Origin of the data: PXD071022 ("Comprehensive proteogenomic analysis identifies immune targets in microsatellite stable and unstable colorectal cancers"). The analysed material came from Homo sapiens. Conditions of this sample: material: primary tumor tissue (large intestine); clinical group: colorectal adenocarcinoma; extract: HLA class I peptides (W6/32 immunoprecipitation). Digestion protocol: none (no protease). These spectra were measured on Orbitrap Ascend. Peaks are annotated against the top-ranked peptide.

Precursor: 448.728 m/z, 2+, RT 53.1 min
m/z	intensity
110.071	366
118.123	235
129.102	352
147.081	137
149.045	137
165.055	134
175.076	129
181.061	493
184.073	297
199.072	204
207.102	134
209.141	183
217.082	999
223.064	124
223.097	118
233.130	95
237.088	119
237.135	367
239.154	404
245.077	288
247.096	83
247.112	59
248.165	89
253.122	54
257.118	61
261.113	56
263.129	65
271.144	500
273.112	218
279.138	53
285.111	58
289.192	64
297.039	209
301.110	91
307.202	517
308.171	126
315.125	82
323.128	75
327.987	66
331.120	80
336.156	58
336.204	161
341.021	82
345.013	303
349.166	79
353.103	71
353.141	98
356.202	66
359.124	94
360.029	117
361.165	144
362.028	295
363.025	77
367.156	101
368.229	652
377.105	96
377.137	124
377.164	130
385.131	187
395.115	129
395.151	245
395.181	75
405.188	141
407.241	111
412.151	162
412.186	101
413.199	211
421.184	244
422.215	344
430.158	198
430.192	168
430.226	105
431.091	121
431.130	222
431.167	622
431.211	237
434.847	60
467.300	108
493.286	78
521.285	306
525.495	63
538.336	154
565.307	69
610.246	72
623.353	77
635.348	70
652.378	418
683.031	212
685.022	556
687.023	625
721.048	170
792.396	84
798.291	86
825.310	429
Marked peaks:
m/z 368.229: y3 +HVL
m/z 467.300: y4 +V
m/z 538.336: y5 +A
m/z 652.378: y6 +N
m/z 245.077: b2 +DE
m/z 359.124: b3 +N
m/z 430.158: b4 +A
m/z 635.348: y6-NH3
m/z 412.151: b4-H2O
m/z 217.082: a2
m/z 308.171: int(AVH)
m/z 336.204: int(VHV)
m/z 407.241: int(AVHV)
m/z 422.215: int(NAVH)
m/z 110.071: imm. H
Candidate sequences: {"DENAVHVL": "95%"}
Modified residues: none | Theoretical neutral mass: 895.4399 Da | Explained intensity: 24% | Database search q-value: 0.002 | Measured neutral mass: 895.441 Da